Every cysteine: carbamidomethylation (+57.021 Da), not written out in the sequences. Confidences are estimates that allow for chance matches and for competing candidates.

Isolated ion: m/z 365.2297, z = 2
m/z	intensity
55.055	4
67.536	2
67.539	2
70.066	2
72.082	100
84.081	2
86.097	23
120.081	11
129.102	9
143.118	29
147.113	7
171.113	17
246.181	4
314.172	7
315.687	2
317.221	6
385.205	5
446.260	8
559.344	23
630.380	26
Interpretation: VAIEAVK
Reliability: 0.99
Chemical formula: C33H60N8O10
Error: +2.2 ppm
Explained intensity: 92%
Cleavages seen: 6 of 6
Measured neutral mass: 728.445 Da
Residues the ladder does not order: none
Fragment ions: 147.113 y1; 246.181 y2; 317.221 y3; 446.260 y4; 559.344 y5; 630.380 y6; 171.113 b2; 129.102 y1-H2O; 143.118 a2; 314.172 int AIE; 385.205 int AIEA; 72.082 V immonium; 84.081 K-NH3 immonium; 86.097 L/I immonium

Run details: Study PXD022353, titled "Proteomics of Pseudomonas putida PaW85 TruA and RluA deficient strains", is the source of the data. Biological source: Pseudomonas putida KT2440. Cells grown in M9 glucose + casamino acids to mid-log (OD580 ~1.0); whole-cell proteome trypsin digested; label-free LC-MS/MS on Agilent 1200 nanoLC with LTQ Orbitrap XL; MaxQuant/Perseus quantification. The sample: strain: PaW85 (KT2440 isogenic); material: whole cells; genotype: rluA deletion; medium: M9 glucose + casamino acids; time: mid-log phase. Protein digestion was performed with trypsin. Acquisition instrument: LTQ Orbitrap XL.